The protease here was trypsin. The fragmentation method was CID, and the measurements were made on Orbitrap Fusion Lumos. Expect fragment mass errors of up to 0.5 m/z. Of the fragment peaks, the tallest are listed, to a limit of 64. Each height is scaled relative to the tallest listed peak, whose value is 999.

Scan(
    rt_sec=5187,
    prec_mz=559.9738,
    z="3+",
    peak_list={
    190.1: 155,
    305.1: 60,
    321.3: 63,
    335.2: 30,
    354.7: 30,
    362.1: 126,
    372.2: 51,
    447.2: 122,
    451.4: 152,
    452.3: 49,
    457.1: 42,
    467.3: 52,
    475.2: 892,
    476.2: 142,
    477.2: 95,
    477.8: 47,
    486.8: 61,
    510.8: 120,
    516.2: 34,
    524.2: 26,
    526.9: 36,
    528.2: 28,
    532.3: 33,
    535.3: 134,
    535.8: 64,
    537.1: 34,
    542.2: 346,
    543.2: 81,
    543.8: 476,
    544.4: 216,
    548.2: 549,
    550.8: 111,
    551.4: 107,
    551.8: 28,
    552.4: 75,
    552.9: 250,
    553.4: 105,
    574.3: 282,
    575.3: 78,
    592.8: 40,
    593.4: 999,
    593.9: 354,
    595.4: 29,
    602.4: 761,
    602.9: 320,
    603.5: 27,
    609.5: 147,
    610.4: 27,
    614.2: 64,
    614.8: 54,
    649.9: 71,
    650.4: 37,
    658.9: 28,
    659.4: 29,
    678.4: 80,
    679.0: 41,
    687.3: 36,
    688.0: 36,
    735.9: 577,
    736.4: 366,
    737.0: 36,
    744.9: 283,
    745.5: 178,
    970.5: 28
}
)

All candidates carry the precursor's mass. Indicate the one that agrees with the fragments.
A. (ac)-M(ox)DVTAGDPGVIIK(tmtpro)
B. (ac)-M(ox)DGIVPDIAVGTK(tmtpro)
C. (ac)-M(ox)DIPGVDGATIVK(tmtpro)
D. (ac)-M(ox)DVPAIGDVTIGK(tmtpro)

Which one? B, (ac)-M(ox)DGIVPDIAVGTK(tmtpro). Matches among the b and y ions: 6 for A, 16 for B, 8 for C and 7 for D.

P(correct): 99%
Ion assignments: y1 at 451.4 | y3 at 609.5 | y8 2+ at 552.9 | y9 2+ at 602.4 | y10 2+ at 658.9 | y12 2+ at 744.9 | b1 at 190.1 | b2 at 305.1 | b3 at 362.1 | b4 at 475.2 | b5 at 574.3 | b9 at 970.5 | y9-H2O 2+ at 593.4 | y11-H2O 2+ at 678.4 | a4 or y6 2+ at 447.2 | b10 2+ or y2-NH3 at 535.3 | y1 iso1 at 452.3 | b4 iso1 at 476.2 | b5 iso1 at 575.3 | y3 iso1 at 610.4